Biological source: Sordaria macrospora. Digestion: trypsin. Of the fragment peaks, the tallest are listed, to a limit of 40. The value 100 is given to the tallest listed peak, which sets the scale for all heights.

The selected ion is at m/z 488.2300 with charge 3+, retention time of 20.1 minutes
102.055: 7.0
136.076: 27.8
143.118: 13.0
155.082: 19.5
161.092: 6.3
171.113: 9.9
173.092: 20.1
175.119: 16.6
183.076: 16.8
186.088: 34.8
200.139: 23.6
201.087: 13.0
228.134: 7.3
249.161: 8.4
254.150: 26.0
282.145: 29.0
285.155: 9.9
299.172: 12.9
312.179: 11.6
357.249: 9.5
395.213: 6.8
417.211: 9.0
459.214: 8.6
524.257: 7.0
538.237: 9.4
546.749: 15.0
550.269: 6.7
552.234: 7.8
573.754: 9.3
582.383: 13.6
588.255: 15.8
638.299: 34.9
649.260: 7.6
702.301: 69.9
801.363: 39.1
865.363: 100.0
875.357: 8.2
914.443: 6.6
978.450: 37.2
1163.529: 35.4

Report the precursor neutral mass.
1461.668 Da, obtained as 3 × (m/z − 1.00728).

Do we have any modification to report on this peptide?
Yes, it has oxidation on M10.

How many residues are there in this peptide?
Number of residues: 12.

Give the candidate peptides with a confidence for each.
EAVANLYNEM[+15.9949]HR, 99%

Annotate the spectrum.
[(102.06, "a1"), (136.08, "imm Y"), (143.12, "AV-CO internal"), (171.11, "AV internal"), (173.09, "a2"), (175.12, "y1"), (183.08, "b2-H2O"), (186.09, "AN internal"), (200.14, "NL-CO internal"), (201.09, "b2"), (228.13, "NL internal"), (282.15, "b3-H2O"), (285.16, "VAN internal"), (299.17, "ANL internal"), (312.18, "y2"), (395.21, "y3-CH4SO"), (459.21, "y3"), (524.26, "y4-CH4SO"), (538.24, "y8-NH3(2+)"), (546.75, "y8(2+)"), (573.75, "y9-NH3(2+)"), (588.26, "y4"), (638.30, "y5-CH4SO"), (702.30, "y5"), (801.36, "y6-CH4SO"), (865.36, "y6"), (914.44, "y7-CH4SO"), (978.45, "y7"), (1163.53, "y9")]

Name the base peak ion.
m/z 865.363 represents y6, namely the last 6 residues (YNEMHR), charge 1+.

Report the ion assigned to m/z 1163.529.
The m/z 1163.529 peak is y9, meaning the last 9 residues (ANLYNEMHR), charge 1+.

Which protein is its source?
Aminotransferase class I/classII large domain-containing protein (SMACR_07234, A0A8S8ZL35), residues 137 to 148.

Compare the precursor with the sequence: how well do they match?
Referenced to the computed m/z of 488.2296, the error is +0.8 ppm.